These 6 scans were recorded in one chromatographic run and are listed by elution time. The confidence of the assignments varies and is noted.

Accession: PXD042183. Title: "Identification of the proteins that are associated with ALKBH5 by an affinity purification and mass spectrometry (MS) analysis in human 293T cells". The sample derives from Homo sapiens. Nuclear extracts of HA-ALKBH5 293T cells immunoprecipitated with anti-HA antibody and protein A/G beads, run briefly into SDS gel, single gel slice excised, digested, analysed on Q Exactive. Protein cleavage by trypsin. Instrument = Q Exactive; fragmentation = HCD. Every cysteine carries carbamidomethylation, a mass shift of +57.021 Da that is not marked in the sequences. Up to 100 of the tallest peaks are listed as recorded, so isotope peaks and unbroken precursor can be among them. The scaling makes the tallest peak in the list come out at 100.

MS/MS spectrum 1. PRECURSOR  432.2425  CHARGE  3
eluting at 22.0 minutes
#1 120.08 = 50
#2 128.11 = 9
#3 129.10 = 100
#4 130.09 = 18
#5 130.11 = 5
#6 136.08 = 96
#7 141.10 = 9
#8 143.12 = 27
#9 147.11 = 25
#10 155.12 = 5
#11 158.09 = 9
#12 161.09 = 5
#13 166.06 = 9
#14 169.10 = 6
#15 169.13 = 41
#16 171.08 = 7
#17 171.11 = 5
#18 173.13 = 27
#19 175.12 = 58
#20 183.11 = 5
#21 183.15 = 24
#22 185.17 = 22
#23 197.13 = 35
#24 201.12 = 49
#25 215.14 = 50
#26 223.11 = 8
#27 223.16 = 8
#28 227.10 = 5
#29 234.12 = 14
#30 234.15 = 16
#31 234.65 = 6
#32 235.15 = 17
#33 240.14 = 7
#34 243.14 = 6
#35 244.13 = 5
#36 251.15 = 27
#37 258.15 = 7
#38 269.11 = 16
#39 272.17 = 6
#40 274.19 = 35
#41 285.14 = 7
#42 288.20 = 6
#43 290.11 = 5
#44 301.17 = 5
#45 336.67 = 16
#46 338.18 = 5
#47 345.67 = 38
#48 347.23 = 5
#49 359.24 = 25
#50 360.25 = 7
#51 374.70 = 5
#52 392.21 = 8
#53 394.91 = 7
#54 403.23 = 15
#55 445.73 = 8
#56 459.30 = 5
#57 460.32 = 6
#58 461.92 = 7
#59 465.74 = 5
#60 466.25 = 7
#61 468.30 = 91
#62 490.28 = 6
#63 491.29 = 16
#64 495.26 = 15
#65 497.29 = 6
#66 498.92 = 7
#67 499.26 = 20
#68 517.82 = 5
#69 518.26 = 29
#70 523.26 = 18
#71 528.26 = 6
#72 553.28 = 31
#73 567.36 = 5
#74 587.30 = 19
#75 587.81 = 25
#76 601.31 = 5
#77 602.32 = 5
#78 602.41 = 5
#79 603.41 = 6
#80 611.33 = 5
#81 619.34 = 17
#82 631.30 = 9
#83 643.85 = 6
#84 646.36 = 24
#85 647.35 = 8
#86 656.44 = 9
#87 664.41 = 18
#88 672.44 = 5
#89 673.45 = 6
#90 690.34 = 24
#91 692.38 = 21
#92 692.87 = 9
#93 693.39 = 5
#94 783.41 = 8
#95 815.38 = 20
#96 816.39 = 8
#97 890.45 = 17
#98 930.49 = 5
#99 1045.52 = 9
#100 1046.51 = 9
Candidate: LSGPLISDFFAK [probable, 85%] or another sequence or form [unlikely, 15%]
Error: +6.8 ppm
Marked peaks:
| m/z | ion |
|---|---|
| 147.11 | y1 +K |
| 183.11 | y3++ +FA |
| 201.12 | b2 +LS |
| 258.15 | b3 +G |
| 783.41 | b8 |
| 930.49 | b9 +F |
| 129.10 | y1-H2O |
| 130.09 | y1-NH3 |
| 495.26 | y4-NH3 |
| 240.14 | b3-H2O |
| 173.13 | a2 |
| 120.08 | immonium F |
| 130.11 | y1-H2O isotope |

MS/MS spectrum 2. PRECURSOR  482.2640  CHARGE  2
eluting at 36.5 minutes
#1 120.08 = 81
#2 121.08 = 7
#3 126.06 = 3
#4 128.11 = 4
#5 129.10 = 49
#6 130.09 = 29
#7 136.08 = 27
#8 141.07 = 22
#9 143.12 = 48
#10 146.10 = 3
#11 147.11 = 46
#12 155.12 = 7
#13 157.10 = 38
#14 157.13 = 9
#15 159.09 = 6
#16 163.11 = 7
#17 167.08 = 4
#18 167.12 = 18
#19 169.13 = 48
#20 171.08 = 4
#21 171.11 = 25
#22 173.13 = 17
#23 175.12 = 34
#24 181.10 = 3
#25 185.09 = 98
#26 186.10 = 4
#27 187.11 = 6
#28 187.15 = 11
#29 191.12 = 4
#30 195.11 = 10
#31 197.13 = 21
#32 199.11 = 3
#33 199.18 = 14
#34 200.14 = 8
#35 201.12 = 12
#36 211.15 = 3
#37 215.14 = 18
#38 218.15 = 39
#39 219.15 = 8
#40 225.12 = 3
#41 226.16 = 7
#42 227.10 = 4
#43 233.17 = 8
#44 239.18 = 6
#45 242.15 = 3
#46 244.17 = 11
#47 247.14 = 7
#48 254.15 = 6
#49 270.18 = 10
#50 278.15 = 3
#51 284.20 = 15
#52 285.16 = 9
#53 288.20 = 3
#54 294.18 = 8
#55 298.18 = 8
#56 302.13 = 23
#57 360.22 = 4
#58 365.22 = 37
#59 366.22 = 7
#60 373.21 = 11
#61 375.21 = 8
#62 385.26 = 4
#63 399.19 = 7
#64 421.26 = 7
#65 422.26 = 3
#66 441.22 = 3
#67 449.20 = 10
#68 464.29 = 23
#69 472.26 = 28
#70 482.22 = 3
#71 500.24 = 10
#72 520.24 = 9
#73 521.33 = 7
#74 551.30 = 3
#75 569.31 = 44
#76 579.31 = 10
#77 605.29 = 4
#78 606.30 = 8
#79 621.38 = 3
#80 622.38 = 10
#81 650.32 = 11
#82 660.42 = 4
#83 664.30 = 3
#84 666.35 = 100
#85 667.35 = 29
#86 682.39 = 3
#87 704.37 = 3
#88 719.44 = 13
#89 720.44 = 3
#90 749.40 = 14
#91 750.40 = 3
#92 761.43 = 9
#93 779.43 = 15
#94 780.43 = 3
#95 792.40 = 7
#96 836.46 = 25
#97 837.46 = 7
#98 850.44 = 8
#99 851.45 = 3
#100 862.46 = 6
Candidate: SPLKEFDK [possible, 60%] or another sequence or form [possible, 40%]
Marked peaks:
| m/z | ion |
|---|---|
| 147.11 | y1 +K |
| 666.35 | y5 |
| 779.43 | y6 +L |
| 185.09 | b2 +SP |
| 298.18 | b3 +L |
| 129.10 | y1-H2O |
| 130.09 | y1-NH3 |
| 520.24 | y4-H2O |
| 761.43 | y6-H2O |
| 167.08 | b2-H2O |
| 157.10 | a2 |
| 270.18 | a3 |
| 120.08 | immonium F |
| 121.08 | immonium F isotope |
| 186.10 | b2 isotope |
| 667.35 | y5 isotope |
| 780.43 | y6 isotope |

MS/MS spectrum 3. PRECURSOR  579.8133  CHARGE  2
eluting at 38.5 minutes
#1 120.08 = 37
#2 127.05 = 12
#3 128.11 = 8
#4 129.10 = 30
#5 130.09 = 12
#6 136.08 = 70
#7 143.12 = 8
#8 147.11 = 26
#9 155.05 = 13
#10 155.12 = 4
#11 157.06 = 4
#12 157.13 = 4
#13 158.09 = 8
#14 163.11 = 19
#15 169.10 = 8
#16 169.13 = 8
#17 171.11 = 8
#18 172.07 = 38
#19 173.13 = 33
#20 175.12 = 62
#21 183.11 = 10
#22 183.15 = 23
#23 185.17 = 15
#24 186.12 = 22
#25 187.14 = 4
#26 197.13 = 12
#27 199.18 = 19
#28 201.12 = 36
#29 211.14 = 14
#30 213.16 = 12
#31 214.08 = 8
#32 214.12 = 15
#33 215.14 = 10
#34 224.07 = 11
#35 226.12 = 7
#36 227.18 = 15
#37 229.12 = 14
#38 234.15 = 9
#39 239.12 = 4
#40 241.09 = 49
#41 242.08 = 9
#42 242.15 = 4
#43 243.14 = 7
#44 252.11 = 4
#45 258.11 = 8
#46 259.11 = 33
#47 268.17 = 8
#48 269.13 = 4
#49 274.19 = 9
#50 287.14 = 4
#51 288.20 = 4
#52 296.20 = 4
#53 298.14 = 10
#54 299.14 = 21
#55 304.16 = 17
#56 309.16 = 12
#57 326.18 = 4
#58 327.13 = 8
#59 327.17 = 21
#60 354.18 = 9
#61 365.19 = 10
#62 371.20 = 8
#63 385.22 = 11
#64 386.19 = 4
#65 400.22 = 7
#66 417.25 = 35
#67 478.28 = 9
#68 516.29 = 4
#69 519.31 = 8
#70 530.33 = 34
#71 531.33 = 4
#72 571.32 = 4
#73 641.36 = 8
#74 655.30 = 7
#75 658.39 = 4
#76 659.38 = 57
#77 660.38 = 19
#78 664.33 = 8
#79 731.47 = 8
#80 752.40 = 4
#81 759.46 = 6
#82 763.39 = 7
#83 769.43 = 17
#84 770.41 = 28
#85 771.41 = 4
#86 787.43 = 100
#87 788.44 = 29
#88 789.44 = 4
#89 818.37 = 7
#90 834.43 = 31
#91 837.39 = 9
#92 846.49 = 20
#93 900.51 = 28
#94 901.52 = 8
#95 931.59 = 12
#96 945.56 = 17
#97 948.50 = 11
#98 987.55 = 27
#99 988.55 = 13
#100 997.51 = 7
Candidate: GNSLQEILER [confident, 99%]
Error: +6.9 ppm
Marked peaks:
| m/z | ion |
|---|---|
| 175.12 | y1 +R |
| 304.16 | y2 +E |
| 417.25 | y3 +L |
| 530.33 | y4 +I |
| 659.38 | y5 +E |
| 787.43 | y6 +Q |
| 900.51 | y7 +L |
| 987.55 | y8 +S |
| 172.07 | b2 +GN |
| 259.11 | b3 +S |
| 158.09 | y1-NH3 |
| 287.14 | y2-NH3 |
| 400.22 | y3-NH3 |
| 641.36 | y5-H2O |
| 769.43 | y6-H2O |
| 770.41 | y6-NH3 |
| 385.22 | y6-H2O++ |
| 155.05 | b2-NH3 |
| 241.09 | b3-H2O |
| 242.08 | b3-NH3 |
| 354.18 | b4-H2O |
| 371.20 | internal LQE |
| 531.33 | y4 isotope |
| 660.38 | y5 isotope |
| 771.41 | y6-NH3 isotope |
| 788.44 | y6 isotope |
| 789.44 | y6 2nd isotope |
| 901.52 | y7 isotope |

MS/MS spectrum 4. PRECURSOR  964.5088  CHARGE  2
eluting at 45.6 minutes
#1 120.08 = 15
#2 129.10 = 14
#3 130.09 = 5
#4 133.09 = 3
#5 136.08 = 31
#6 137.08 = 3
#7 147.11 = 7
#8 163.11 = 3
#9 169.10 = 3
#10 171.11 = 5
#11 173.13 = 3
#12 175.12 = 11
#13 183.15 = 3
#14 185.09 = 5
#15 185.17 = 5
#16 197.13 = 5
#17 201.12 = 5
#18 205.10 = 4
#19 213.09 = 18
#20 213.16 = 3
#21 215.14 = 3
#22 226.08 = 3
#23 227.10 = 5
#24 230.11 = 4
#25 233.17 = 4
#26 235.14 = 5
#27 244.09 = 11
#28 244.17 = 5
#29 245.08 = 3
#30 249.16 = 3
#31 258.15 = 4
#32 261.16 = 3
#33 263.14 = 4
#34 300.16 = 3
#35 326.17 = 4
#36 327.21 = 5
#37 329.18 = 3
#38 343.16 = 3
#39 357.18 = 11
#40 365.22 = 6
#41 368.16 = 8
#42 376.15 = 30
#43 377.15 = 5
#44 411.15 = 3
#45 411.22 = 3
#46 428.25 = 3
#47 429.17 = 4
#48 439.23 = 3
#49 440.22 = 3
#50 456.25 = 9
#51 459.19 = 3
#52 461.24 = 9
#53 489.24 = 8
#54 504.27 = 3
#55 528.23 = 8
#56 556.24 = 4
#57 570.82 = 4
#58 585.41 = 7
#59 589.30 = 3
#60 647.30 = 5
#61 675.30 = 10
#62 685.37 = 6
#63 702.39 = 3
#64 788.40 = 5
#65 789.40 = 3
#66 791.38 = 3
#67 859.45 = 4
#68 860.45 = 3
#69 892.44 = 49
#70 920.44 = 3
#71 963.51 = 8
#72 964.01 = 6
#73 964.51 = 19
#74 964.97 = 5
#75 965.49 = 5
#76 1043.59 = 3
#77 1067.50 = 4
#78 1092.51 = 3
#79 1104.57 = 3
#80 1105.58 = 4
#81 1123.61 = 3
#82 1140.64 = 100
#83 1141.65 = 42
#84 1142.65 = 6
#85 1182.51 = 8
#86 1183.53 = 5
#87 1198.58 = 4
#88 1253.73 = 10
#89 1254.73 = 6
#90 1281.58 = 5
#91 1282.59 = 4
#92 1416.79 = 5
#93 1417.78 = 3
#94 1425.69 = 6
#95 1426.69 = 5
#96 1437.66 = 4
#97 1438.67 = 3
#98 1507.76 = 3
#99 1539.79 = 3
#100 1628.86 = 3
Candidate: LGEPDYIPSQQDILLAR [probable, 90%]
Error: -1.1 ppm
Marked peaks:
| m/z | ion |
|---|---|
| 175.12 | y1 +R |
| 585.41 | y5 |
| 1043.59 | y9 |
| 1140.64 | y10 +P |
| 570.82 | y10++ |
| 1253.73 | y11 +I |
| 1416.79 | y12 +Y |
| 1628.86 | y14 +PD |
| 171.11 | b2 +LG |
| 300.16 | b3 +E |
| 675.30 | b6 +PDY |
| 1123.61 | y10-NH3 |
| 357.18 | internal QDI |
| 376.15 | internal PDY |
| 461.24 | internal YIPS |
| 489.24 | internal PDYI |
| 556.24 | internal PSQQD |
| 136.08 | immonium Y |
| 137.08 | immonium Y isotope |
| 377.15 | internal PDY isotope |
| 1141.65 | y10 isotope |
| 1142.65 | y10 2nd isotope |
| 1254.73 | y11 isotope |
| 1417.78 | y12 isotope |

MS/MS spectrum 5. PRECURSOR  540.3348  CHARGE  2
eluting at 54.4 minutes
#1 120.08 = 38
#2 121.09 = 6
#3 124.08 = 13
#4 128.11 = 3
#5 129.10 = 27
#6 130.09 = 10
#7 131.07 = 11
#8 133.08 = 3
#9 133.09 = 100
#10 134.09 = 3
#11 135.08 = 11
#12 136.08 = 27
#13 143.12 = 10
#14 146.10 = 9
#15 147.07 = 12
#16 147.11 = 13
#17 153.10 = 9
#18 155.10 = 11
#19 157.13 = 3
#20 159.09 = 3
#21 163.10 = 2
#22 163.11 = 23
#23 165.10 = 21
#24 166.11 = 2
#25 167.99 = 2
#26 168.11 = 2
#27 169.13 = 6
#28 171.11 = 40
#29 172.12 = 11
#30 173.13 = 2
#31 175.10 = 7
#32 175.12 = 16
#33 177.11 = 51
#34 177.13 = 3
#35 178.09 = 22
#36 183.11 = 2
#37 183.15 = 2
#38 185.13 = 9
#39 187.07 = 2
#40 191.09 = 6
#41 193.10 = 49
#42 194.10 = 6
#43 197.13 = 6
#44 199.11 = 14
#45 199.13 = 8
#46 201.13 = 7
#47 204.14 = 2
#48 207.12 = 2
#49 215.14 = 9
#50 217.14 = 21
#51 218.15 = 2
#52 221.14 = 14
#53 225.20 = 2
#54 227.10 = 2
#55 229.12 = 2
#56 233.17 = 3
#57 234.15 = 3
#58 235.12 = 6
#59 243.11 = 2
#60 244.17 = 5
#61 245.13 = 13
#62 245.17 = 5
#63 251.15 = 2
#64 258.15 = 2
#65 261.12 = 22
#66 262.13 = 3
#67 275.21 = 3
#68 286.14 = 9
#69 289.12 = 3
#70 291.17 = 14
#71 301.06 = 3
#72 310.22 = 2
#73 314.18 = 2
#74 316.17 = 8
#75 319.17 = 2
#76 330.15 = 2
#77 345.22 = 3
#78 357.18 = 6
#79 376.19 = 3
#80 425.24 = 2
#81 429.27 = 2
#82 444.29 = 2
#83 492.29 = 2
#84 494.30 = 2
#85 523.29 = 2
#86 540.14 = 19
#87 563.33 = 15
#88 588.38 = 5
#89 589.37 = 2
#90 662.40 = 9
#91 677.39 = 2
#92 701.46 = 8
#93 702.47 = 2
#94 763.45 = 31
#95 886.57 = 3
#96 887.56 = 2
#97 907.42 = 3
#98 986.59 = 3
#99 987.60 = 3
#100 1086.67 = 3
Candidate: QLHIAEKLK [probable, 90%]
Error: +4.8 ppm
Marked peaks:
| m/z | ion |
|---|---|
| 147.11 | y1 +K |
| 588.38 | y5 |
| 701.46 | y6 +I |
| 492.29 | b4 |
| 563.33 | b5 +A |
| 129.10 | y1-H2O |
| 130.09 | y1-NH3 |
| 702.47 | y6 isotope |

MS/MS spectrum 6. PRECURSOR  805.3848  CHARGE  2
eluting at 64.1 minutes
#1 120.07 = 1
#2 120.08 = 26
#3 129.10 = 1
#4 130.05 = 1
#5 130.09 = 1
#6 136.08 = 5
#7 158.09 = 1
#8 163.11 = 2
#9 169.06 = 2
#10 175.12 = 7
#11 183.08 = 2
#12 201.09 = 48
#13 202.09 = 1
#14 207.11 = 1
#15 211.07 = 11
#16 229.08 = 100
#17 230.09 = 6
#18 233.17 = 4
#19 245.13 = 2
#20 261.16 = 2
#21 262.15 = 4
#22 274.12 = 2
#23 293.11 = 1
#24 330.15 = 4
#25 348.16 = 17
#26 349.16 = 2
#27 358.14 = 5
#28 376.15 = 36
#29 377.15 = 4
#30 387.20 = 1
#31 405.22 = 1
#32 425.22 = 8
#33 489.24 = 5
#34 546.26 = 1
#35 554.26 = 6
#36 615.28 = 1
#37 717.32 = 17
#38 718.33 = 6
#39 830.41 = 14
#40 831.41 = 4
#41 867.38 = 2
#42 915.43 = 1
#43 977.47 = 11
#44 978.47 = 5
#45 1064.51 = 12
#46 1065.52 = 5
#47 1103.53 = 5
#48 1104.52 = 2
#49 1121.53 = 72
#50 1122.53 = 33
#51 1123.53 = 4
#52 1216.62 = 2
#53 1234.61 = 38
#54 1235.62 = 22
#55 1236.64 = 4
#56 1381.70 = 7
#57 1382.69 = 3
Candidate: [Gln->pyro-Glu]-QYTLGEFAREQER [probable, 85%] or another sequence or form [unlikely, 15%]
Error: +1.1 ppm
Marked peaks:
| m/z | ion |
|---|---|
| 175.12 | y1 +R |
| 1064.51 | y8 |
| 1121.53 | y9 +G |
| 1234.61 | y10 +L |
| 376.15 | b3 +[Gln->pyro-Glu]-QYT |
| 489.24 | b4 +L |
| 546.26 | b5 +G |
| 158.09 | y1-NH3 |
| 1103.53 | y9-H2O |
| 1216.62 | y10-H2O |
| 358.14 | b3-H2O |
| 348.16 | a3 |
| 120.08 | immonium F |
| 136.08 | immonium Y |
| 349.16 | a3 isotope |
| 377.15 | b3 isotope |
| 1065.52 | y8 isotope |
| 1104.52 | y9-H2O isotope |
| 1122.53 | y9 isotope |
| 1123.53 | y9 2nd isotope |
| 1235.62 | y10 isotope |